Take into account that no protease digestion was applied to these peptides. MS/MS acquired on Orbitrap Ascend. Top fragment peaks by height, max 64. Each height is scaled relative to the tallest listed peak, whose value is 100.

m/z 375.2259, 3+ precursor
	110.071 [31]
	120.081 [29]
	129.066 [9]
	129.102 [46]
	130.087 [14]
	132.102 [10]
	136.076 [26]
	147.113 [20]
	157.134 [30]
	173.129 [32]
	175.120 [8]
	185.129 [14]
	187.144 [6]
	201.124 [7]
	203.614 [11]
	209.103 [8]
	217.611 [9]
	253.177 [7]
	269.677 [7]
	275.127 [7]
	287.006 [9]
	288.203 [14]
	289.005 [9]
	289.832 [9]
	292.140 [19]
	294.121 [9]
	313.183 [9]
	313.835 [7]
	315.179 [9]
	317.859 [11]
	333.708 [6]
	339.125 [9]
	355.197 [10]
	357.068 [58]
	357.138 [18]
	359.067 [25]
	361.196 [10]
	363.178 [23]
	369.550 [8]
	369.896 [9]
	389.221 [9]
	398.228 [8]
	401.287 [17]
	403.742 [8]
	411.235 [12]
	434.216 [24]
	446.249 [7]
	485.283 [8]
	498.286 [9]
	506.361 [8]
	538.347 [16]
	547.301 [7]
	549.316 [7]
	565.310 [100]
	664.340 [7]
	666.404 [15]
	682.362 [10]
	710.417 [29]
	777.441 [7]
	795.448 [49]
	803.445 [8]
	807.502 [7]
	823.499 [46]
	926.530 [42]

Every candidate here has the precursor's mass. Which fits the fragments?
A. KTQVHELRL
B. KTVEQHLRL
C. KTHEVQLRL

B, peptide KTVEQHLRL.

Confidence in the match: almost certain, 99%
Marked peaks: 110.071 [imm(H)]; 132.102 [y1]; 269.677 [y4²⁺]; 288.203 [y2]; 333.708 [y5²⁺]; 369.550 [precursor-NH3³⁺]; 389.221 [y6-H2O²⁺]; 398.228 [y6²⁺]; 401.287 [y3]; 498.286 [y8²⁺]; 538.347 [y4]; 666.404 [y5]; 777.441 [y6-H2O]; 795.448 [y6]